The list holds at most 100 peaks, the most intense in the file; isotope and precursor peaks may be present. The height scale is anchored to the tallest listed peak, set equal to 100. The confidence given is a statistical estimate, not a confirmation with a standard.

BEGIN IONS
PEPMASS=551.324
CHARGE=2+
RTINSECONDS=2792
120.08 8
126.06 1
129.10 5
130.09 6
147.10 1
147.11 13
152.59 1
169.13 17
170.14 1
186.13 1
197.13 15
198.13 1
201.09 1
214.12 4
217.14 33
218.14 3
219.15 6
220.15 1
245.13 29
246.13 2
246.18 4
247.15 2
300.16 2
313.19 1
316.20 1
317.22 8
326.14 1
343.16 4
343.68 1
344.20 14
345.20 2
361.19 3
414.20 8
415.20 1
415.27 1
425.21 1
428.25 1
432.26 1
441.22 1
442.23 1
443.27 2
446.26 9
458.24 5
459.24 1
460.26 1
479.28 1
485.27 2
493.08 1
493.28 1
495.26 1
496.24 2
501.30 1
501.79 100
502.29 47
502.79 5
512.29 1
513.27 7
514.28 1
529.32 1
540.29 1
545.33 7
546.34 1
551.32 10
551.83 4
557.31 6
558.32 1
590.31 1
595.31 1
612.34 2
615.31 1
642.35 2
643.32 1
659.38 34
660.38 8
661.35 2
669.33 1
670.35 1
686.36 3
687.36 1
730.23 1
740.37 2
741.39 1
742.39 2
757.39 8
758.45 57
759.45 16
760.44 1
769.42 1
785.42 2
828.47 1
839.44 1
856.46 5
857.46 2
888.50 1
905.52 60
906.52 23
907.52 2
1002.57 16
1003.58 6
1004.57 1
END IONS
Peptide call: VPFVNVQ[+0.9840]AVK (confidence 0.99)
Modified residues: deamidation on Q7
Molecular formula: C52H84N12O14
Theoretical neutral mass: 1100.6230 Da
Explained intensity: 93%
Source protein: Carboxypeptidase A2 (CPA2, P48052)
Location: 69-78
Protein's organism: Homo sapiens
Neutral mass: 1100.633 Da
Stretches of unproven order: none
Explained peaks: y1 at 147.11; y2 at 246.18; y3 at 317.22; y4 at 446.26; y5 at 545.33; y6 at 659.38; y7 at 758.45; y8 at 905.52; y9 at 1002.57; y9²⁺ at 501.79; b2 at 197.13; b3 at 344.20; b4 at 443.27; b5 at 557.31; b7 at 785.42; b8 at 856.46; y1-H2O at 129.10; y1-NH3 at 130.09; y4-H2O at 428.25; y6-NH3 at 642.35; y8-NH3 at 888.50; y9-NH3²⁺ at 493.28; b5-NH3 at 540.29; b8-NH3 at 839.44; a2 at 169.13; a3 at 316.20; a4 at 415.27; a5 at 529.32; a8 at 828.47; precursor²⁺ at 551.32; internal VN-CO at 186.13; internal Q[+0.9840]A at 201.09; internal VN at 214.12; internal PF-CO at 217.14; internal FV-CO at 219.15; internal PF at 245.13; internal FV at 247.15; internal VQ[+0.9840]A at 300.16; internal VNV at 313.19; internal NVQ[+0.9840] at 343.16; internal FVN at 361.19; internal NVQ[+0.9840]A at 414.20; internal VNVQ[+0.9840] at 442.23; internal PFVN at 458.24; internal PFVNVQ[+0.9840] at 686.36; F immonium at 120.08; a2 iso1 at 170.14; b2 iso1 at 198.13; internal PF-CO iso1 at 218.14; internal FV-CO iso1 at 220.15; internal PF iso1 at 246.13; b3 iso1 at 345.20; internal NVQ[+0.9840]A iso1 at 415.20; internal PFVN iso1 at 459.24; y9²⁺ iso1 at 502.29; y9²⁺ iso2 at 502.79; y5 iso1 at 546.34; precursor²⁺ iso1 at 551.83; b5 iso1 at 558.32; y6 iso1 at 660.38; internal PFVNVQ[+0.9840] iso1 at 687.36; y7 iso1 at 759.45; b8 iso1 at 857.46; y8 iso1 at 906.52; y8 iso2 at 907.52; y9 iso1 at 1003.58

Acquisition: The sample comes from Homo sapiens. Proteins were proteolysed with trypsin. Fragmentation type: HCD.